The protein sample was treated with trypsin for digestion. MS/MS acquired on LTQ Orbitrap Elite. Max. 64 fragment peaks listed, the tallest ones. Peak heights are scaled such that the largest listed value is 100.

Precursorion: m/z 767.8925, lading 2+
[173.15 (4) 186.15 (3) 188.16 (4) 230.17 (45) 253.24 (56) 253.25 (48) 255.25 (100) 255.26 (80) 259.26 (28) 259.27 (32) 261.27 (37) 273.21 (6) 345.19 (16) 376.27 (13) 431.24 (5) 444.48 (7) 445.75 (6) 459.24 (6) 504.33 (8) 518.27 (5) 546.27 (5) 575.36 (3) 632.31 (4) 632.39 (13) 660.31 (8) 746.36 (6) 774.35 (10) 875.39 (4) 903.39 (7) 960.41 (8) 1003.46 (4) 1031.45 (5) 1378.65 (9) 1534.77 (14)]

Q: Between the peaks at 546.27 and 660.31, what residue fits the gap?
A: Delta = 114.04; match: asparagine (N) (residue mass 114.04).

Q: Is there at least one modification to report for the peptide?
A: Yes. Mods: a TMT 6/10/11-plex tag on the N-terminus and a TMT 6/10/11-plex tag on K10.

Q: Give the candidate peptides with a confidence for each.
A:
* (tmt)-DNSNNEGAQK(tmt) 0.99

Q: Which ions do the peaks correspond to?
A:
tag ion 230.17
b1 345.19
y1 376.27
a2 431.24
b2 459.24
y2 504.33
a3 518.27
b3 546.27
y3 575.36
a4 632.31
y4 632.39
b4 660.31
a5 746.36
b5 774.35
a6 875.39
b6 903.39
b7 960.41
a8 1003.46
b8 1031.45
p 1534.77

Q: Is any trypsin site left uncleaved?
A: Missed sites: 0.

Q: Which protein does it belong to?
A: Amine oxidase domain-containing protein (MGAL_10B047620, A0A8B6EDY4), residues 22 to 31.

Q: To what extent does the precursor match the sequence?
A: Using the theoretical m/z of 767.8967, one obtains an error of -5.5 ppm.

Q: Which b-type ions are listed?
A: b1, b2, b3, b4, b5, b6, b7 and b8.